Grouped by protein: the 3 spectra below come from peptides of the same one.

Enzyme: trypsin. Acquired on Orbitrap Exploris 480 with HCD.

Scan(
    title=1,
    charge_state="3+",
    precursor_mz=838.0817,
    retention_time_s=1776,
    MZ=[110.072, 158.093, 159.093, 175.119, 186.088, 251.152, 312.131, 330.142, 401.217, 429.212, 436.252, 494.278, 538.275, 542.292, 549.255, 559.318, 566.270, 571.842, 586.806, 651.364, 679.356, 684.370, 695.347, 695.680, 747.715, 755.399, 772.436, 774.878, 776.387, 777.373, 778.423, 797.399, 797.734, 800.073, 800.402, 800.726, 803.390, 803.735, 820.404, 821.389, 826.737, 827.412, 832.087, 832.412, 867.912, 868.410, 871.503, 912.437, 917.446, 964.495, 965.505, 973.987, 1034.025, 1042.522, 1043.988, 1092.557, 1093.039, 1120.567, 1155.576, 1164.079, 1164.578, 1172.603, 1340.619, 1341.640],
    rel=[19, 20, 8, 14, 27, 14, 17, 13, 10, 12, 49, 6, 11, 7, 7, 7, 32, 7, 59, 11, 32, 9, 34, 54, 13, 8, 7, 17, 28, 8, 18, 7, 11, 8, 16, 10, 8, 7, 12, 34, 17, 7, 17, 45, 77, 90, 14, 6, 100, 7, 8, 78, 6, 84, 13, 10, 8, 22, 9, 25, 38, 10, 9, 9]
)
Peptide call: NASGVHLVGEFNDWDVAAAPMRR
ID confidence: very high, 99%
Other candidates: -
Fragment matches: 110.072 Imm-H, 158.093 a2, 159.093 Imm-W, 175.119 y1, 186.088 b2, 251.152 int(HL), 312.131 b4-H2O, 330.142 b4, 401.217 a5, 429.212 b5, 436.252 y8^2, 538.275 a6, 542.292 y4-NH3, 559.318 y4, 566.270 b6, 586.806 y10^2, 651.364 a7, 679.356 b7, 684.370 y6-NH3, 755.399 y7-NH3, 772.436 y7, 774.878 y13^2, 776.387 y21^3, 778.423 b8, 800.073 y22^3, 800.402 y22^3+i, 832.087 parent-H2O^3, 832.412 parent-NH3^3, 867.912 y15^2, 868.410 y15^2+i, 871.503 y8, 917.446 y16^2, 964.495 b10, 965.505 b10+i, 973.987 y17^2, 1042.522 y18^2, 1120.567 y20^2, 1155.576 y10-NH3, 1164.079 y21^2, 1164.578 y21^2+i, 1172.603 y10, 1340.619 b13

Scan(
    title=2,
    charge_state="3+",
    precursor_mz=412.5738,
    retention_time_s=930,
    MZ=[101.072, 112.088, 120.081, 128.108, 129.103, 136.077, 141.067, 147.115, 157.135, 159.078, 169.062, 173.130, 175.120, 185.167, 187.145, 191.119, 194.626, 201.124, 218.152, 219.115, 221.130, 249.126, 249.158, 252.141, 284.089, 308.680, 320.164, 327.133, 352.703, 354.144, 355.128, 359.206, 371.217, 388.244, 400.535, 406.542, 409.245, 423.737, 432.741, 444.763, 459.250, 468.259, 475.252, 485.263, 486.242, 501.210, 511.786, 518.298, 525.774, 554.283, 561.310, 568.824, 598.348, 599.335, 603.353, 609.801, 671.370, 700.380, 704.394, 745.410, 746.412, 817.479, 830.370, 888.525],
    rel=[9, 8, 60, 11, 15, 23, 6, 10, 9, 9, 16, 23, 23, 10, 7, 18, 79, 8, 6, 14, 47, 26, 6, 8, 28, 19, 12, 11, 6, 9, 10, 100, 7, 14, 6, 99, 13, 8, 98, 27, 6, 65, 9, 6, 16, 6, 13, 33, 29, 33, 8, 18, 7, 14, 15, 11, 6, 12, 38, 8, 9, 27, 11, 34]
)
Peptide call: VTFALTKEQAK
ID confidence: very high, 99%
Other candidates: -
Fragment matches: 101.072 Imm-Q, 120.081 Imm-F, 129.103 y1-H2O, 147.115 y1, 173.130 a2, 201.124 b2, 218.152 y2, 320.164 int(TFA), 352.703 y6^2, 409.245 y7^2, 444.763 y8^2, 475.252 y4, 518.298 y9^2, 568.824 y10^2, 603.353 y5, 704.394 y6, 817.479 y7, 888.525 y8

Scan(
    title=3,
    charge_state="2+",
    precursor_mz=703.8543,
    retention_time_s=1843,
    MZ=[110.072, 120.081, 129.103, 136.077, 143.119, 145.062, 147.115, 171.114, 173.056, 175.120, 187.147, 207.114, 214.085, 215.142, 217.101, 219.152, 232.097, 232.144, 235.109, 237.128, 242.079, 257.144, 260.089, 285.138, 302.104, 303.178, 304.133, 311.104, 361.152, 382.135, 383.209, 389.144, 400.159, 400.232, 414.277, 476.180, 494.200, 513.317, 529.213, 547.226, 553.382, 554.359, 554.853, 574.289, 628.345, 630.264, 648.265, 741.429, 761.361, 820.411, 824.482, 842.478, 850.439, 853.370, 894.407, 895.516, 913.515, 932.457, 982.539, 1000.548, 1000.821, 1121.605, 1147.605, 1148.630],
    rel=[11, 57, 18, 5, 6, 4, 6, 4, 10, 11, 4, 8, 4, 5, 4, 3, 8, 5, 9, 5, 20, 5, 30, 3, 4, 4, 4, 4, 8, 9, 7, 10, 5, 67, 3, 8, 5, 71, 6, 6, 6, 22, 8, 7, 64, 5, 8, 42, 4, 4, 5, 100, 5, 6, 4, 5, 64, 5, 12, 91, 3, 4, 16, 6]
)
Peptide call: DGSFSATLDLPAGR
ID confidence: very high, 99%
Other candidates: -
Fragment matches: 120.081 Imm-F, 145.062 a2, 173.056 b2, 175.120 y1, 187.147 int(TL-CO), 207.114 int(SF-CO), 215.142 int(TL), 217.101 int(SF-H2O), 232.097 a3, 232.144 y2, 235.109 int(SF), 242.079 b3-H2O, 260.089 b3, 303.178 y3, 383.209 y4-NH3, 389.144 b4-H2O, 400.232 y4, 476.180 b5-H2O, 513.317 y5, 628.345 y6, 648.265 b7-H2O, 741.429 y7, 842.478 y8, 913.515 y9, 982.539 y10-H2O, 1000.548 y10

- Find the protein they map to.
  Glycoside hydrolase (C3Y92_03655, A0A4P6HIM4, Solidesulfovibrio carbinolicus).

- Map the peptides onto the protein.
  VTFALTKEQAK (16-26), NASGVHLVGEFNDWDVAAAPMRR (27-49), DGSFSATLDLPAGR (52-65).

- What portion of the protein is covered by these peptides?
  Residue count: 48 covered of 102 total (47%).